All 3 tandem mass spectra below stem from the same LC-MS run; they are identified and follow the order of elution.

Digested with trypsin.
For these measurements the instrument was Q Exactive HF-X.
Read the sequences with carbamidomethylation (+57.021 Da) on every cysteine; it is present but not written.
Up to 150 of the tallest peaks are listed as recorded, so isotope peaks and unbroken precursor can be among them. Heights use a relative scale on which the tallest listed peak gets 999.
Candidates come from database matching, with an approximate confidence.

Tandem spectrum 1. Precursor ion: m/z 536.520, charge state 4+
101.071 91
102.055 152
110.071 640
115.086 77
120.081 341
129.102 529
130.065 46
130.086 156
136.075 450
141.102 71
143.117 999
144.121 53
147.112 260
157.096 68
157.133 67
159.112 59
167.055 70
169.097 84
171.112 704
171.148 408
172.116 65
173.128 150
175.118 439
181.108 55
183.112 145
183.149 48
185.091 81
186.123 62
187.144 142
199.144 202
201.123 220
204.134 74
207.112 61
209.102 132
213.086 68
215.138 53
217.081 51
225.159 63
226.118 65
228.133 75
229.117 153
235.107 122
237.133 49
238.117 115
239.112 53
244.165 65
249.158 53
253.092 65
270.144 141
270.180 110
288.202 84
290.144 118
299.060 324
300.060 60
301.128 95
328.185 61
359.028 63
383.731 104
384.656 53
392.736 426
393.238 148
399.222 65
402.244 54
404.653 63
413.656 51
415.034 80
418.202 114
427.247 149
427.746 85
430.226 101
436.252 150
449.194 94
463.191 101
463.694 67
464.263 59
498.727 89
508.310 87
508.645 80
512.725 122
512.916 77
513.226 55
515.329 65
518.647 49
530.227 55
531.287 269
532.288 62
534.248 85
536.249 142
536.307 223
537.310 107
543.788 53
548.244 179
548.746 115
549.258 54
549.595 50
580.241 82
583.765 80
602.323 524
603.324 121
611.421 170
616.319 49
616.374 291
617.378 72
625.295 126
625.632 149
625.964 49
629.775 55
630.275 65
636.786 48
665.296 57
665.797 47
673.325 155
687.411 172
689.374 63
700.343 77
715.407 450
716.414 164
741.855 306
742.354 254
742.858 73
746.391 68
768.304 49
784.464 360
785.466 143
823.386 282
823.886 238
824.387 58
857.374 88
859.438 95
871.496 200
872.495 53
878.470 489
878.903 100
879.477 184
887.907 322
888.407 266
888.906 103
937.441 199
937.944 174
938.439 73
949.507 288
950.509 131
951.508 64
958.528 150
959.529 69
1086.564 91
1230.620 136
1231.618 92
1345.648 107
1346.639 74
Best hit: VAVVEYHDGSHAYLALQDR
Reliability: very strong, 99%
Other possibilities: none found
Monoisotopic mass: 2142.0494 Da
Fragment annotation: 143.117 [a2], 171.112 [b2], 110.071 [imm H], 602.323 [y5], 878.470 [y7], 136.075 [imm Y], 715.407 [y6], 175.118 [y1], 171.148 [int. VV-CO], 887.907 [y15++], 741.855 [y13++], 949.507 [y8], 823.386 [y14++], 531.287 [y4], 888.407 [y15++ M+1], 742.354 [y13++ M+1], 823.886 [y14++ M+1], 201.123 [int. VE-CO], 199.144 [int. VV], 937.441 [y16++], 879.477 [y7 M+1], 937.944 [y16++ M+1], 716.414 [y6 M+1], 673.325 [y12++], 229.117 [int. VE], 102.055 [imm E], 625.632 [y16+++ M+1], 1230.620 [y11], 209.102 [int. HA], 950.509 [y8 M+1], 625.295 [y16+++], 235.107 [int. AY], 603.324 [y5 M+1], 290.144 [y2], 418.202 [y3], 270.180 [b3], 1345.648 [y12], 888.906 [y15++ M+2], 878.903 [y15-H2O++], 301.128 [int. YH], 1231.618 [y11 M+1], 101.071 [imm Q], 1086.564 [y9], 938.439 [y16++ M+2], 742.858 [y13++ M+2], 172.116 [b2 M+1], 253.092 [int. HD], 399.222 [int. AVVE], 951.508 [y8 M+2], 532.288 [y4 M+1], 328.185 [int. VVE], 207.112 [int. AY-CO], 824.387 [y14++ M+2], 181.108 [int. HA-CO], 549.258 [y14+++], 543.788 [y9++], 144.121 [a2 M+1], 549.595 [y14+++ M+1], 625.964 [y16+++ M+2]

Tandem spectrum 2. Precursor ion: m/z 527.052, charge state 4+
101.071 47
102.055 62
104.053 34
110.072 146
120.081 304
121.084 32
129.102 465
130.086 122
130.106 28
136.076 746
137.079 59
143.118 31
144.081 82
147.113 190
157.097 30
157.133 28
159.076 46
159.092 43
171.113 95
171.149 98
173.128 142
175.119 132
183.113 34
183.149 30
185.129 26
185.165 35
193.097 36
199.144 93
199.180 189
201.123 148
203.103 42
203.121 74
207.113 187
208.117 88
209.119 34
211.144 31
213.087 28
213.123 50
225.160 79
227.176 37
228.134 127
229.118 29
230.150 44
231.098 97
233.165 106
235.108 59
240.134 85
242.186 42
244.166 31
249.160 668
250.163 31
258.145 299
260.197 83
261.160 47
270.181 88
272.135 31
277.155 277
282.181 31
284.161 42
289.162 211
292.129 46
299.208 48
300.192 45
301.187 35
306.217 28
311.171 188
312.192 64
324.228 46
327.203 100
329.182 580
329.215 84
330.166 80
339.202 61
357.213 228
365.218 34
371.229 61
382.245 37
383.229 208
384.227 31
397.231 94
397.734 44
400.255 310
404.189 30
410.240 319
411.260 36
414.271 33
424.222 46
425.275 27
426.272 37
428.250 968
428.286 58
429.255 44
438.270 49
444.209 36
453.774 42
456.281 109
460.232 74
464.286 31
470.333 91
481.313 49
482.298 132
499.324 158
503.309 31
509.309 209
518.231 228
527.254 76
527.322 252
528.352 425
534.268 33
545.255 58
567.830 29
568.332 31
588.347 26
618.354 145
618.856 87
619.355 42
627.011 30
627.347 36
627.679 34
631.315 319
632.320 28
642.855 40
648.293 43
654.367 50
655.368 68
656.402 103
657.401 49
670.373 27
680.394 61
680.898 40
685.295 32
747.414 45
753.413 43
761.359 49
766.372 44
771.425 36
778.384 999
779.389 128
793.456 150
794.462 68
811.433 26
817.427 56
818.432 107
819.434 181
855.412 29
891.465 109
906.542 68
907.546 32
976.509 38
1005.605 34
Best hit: LIKEGETVTEVIHGEPIIK
Reliability: strong, 90%
Other possibilities: none found
Monoisotopic mass: 2104.1780 Da
Fragment annotation: 129.102 [y1-H2O], 147.113 [y1], 199.180 [a2], 793.456 [y7], 110.072 [imm H], 618.354 [y11++], 130.086 [y1-NH3], 818.432 [b15++], 656.402 [y6], 397.231 [y7++], 470.333 [y4], 618.856 [y11++ M+1], 260.197 [y2], 794.462 [y7 M+1], 906.542 [y8], 102.055 [imm E], 657.401 [y6 M+1], 300.192 [y5++], 397.734 [y7++ M+1], 753.413 [b7-H2O], 242.186 [y2-H2O], 453.774 [y8++], 619.355 [y11++ M+2], 227.176 [b2], 627.347 [y17+++ M+1], 771.425 [b7], 1005.605 [y9], 627.679 [y17+++ M+2], 907.546 [y8 M+1], 503.309 [y9++], 568.332 [y10++ M+1], 627.011 [y17+++], 567.830 [y10++], 130.106 [y1-H2O M+1], 670.373 [b6]

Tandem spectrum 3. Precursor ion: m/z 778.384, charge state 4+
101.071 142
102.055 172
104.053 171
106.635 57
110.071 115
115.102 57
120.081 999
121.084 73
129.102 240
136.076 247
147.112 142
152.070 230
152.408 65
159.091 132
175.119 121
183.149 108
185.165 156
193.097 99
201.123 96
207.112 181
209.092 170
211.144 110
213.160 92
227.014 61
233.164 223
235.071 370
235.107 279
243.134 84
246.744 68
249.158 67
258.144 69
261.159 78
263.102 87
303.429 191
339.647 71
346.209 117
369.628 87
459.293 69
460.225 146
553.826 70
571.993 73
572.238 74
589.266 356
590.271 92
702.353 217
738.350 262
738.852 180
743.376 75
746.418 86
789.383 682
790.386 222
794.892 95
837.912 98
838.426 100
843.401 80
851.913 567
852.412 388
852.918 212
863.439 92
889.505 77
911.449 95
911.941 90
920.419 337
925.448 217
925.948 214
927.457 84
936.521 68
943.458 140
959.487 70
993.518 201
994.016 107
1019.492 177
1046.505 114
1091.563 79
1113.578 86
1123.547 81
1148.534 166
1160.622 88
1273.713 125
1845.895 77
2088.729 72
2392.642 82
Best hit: FPLYNLGFGHDVDLNFLEVMSLENNGR
Reliability: strong, 90%
Other possibilities: none found
Monoisotopic mass: 3109.4968 Da
Fragment annotation: 120.081 [imm F], 789.383 [y7], 851.913 [b15++], 852.412 [b15++ M+1], 589.266 [y5], 920.419 [y8], 738.350 [b13++], 136.076 [imm Y], 233.164 [int. FL-CO], 790.386 [y7 M+1], 702.353 [y6], 925.448 [b16++], 925.948 [b16++ M+1], 852.918 [b15++ M+2], 738.852 [b13++ M+1], 1019.492 [y9], 102.055 [imm E], 104.053 [imm M], 1148.534 [y10], 460.225 [y4], 175.119 [y1], 110.071 [imm H], 1046.505 [b18++], 211.144 [int. PL], 183.149 [int. PL-CO], 201.123 [int. SL], 794.892 [b14++], 590.271 [y5 M+1], 243.134 [int. LE], 843.401 [b15-NH3++], 261.159 [int. FL], 572.238 [y5-NH3], 121.084 [imm F M+1]